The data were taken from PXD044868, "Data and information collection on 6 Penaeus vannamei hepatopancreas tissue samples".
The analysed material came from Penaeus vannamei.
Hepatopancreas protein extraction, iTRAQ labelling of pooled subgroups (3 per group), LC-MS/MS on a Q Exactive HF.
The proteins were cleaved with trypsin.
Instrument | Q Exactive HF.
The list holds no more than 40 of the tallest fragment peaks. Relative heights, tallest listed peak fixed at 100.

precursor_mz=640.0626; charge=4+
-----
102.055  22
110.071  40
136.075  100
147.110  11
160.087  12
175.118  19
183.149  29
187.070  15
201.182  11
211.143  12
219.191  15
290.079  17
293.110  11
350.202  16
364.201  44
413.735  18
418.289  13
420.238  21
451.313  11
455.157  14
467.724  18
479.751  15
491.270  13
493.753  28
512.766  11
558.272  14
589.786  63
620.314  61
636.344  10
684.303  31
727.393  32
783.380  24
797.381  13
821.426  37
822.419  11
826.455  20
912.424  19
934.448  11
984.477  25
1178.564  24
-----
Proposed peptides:
#1 [+304.2054]-DAEYEAGEPIPFHIHEQDR [99%]
Molecular formula: C106[13C]7H165N30[15N]O37 | Monoisotopic mass: 2556.2188 Da | Precursor error: +1.0 ppm | Bond coverage: 10 of 18 | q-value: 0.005
Assigned peaks: imm. Y at 136.075; y(9)²⁺ at 589.786; b(3) at 620.314; imm. H at 110.071; y(5) at 684.303; int(PI-CO) at 183.149; y(9) at 1178.564; b(4) at 783.380; imm. E at 102.055; b(1) at 420.238; b(5) at 912.424; y(1) at 175.118; y(7)²⁺ at 467.724; int(GE) at 187.070; y(6) at 797.381; b(2) at 491.270; int(PI) at 211.143; int(EY) at 293.110; y(7) at 934.448